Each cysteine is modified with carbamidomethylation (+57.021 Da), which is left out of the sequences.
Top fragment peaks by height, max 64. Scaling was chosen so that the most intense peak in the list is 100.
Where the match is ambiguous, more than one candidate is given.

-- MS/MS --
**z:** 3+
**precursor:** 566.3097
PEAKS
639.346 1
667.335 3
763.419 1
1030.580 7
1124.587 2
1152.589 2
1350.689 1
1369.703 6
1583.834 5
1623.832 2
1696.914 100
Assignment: IK[hydroxyisobutyryl]SDHPGISITDLSK (low, 40%)
Measured neutral mass: 1695.907 Da
Identified fragments: a5 639.346 | b5 667.335 | y7 763.419 | y10 1030.580 | b12 1350.689 | y13 1369.703 | y14 1583.834 | p 1696.914

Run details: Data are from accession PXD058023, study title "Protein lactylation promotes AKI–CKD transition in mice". The specimen is from Mus musculus. Sample conditions: material: kidney. Enzymatic digestion was performed using trypsin. Spectra were acquired on timsTOF Pro. Note that fragments of known charge are reported as if singly charged.